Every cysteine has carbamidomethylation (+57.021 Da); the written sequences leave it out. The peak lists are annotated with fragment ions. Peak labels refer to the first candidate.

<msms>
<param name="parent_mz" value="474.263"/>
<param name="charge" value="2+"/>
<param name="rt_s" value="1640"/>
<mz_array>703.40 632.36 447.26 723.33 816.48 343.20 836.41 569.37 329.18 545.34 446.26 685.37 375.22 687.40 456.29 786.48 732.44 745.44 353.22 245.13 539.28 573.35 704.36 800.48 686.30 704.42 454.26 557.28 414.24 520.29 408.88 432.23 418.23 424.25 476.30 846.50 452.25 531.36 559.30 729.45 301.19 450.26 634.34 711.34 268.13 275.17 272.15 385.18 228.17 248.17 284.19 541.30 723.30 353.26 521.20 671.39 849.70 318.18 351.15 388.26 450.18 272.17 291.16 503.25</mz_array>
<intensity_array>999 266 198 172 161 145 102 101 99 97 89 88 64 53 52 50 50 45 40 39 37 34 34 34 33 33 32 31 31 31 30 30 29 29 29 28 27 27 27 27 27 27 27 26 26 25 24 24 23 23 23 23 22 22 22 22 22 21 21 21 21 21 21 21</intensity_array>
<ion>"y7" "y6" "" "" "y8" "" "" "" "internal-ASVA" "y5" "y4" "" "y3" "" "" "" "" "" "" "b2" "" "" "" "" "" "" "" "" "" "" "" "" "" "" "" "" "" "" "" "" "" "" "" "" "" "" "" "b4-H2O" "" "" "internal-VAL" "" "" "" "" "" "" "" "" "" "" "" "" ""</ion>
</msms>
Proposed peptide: MIASVALDK, very high
Monoisotopic mass: 946.5158 Da | Matched intensity: 46% | Backbone bonds with an ion: 6 of 8 | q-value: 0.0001 | Taxon: Caulobacter vibrioides | Termini: one end was not made by the enzyme

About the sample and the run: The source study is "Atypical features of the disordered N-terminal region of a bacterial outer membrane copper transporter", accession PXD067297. organism=Caulobacter vibrioides NA1000. Recorded for this sample: strain: NA1000; medium: PYE. Protease: trypsin. MS/MS acquired on timsTOF Pro.